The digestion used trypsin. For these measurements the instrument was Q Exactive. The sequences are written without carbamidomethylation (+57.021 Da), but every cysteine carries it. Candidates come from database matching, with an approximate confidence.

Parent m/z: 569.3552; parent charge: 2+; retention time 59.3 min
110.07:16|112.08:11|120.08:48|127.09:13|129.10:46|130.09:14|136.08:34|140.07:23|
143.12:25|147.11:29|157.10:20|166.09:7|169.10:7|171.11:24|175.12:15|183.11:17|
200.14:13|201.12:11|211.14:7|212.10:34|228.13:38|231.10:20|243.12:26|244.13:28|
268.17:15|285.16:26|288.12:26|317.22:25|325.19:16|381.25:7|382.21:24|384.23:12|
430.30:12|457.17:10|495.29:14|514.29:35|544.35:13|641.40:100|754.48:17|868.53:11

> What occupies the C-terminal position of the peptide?
Residue: lysine (K).

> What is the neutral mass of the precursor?
That works out to 1136.696 Da: (m/z − 1.00728) × 2.

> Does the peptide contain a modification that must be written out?
No, there is none to report.

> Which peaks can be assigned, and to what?
y(1) +K 147.11
y(3) +GI 317.22
y(4) +I 430.30
y(5) +N 544.35
y(6) +P 641.40
y(7) +L 754.48
y(8) +N 868.53
b(2) +VG 157.10
b(4) +LN 384.23
y(1)-17 130.09
a(2) 129.10
int(GLN) 285.16
int(NLP) 325.19
int(PNIG) 382.21
int(PNIGI) 495.29

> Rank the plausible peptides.
VGLNLPNIGIK
ID confidence: secure

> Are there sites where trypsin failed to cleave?
No site was missed.